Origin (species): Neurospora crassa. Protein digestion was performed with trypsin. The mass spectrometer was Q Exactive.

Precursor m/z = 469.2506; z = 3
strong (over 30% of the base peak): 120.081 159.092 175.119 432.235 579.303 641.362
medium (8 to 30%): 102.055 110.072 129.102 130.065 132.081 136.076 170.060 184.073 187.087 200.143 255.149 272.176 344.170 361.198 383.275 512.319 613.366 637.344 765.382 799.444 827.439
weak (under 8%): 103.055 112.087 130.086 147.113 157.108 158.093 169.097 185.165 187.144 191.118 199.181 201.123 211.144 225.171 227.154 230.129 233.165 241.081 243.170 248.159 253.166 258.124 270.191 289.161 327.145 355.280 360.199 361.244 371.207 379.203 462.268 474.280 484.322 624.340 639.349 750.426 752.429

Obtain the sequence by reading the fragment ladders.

With a charge of 3+, the precursor at m/z 469.2506 amounts to 1404.730 Da as a neutral molecule.

Series: y; read from: C-terminus; start: water plus a proton (19.018):
y1 175.119: +156.101 = R
y2 361.198: +186.079 = W
y3 432.235: +71.037 = A
y4 579.303: +147.068 = F
y5 765.382: +186.079 = W
Delta (MH+ - last y): 640.36 = a stretch that the mass alone does not identify

Take a proton (1.007) as the start and read the b series from the N-terminus:
b2 270.191: +269.184 = maybe L/I + R; order not shown
b3 383.275: +113.084 = L/I
b4 512.319: +129.044 = E
b5 641.362: +129.043 = E
b6 827.439: +186.077 = W

That gives <269.184>LEEWFAWR; these steps do not settle the rest. L stands for leucine or isoleucine, which have the same mass.

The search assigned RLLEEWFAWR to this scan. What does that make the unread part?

The gap of 269.184 is RL, calculated 269.185.
The whole peptide comes to 1404.730 Da, against 1404.730 measured.

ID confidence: secure
Fragment assignments: 102.06: immonium E | 112.09: immonium R-NH3 | 120.08: immonium F | 157.11: y1-H2O | 158.09: y1-NH3 | 159.09: immonium W | 175.12: y1 | 230.13: internal-AW-CO | 253.17: b2-NH3 | 258.12: internal-AW | 270.19: b2 | 344.17: y2-NH3 | 355.28: a3 | 361.20: y2 | 383.28: b3 | 432.24: y3 | 484.32: a4 | 512.32: b4 | 579.30: y4 | 613.37: a5 | 624.34: b5-NH3 | 641.36: b5 | 765.38: y5 | 799.44: a6 | 827.44: b6